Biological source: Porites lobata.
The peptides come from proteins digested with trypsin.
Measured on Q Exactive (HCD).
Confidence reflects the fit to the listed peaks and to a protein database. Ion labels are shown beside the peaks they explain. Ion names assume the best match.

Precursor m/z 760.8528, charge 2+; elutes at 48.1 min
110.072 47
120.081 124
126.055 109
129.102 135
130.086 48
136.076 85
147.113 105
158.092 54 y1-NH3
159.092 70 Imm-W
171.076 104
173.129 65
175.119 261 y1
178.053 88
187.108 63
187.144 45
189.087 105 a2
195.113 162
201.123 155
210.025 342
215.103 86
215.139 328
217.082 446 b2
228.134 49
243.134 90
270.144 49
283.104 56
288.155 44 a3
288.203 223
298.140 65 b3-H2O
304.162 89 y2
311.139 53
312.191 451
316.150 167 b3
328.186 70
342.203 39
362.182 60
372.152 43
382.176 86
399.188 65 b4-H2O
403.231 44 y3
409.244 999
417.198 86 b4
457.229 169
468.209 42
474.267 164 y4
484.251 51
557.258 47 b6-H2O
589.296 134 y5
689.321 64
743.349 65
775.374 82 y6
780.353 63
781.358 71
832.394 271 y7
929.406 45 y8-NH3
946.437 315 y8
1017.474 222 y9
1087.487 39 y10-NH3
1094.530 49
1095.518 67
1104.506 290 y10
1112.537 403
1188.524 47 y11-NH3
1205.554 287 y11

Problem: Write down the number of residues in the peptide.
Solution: Length: 14 residues.

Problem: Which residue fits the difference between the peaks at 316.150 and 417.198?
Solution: Gap of 101.048 observed, consistent with residue mass 101.048 for threonine (T).

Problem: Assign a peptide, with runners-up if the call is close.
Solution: TDVTSANGWDAVER
P(correct): 99%

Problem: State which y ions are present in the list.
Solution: y1, y2, y3, y4, y5, y6, y7, y8, y9, y10 and y11.

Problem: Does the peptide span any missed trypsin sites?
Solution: None present.

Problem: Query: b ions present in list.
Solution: b2, b3 and b4.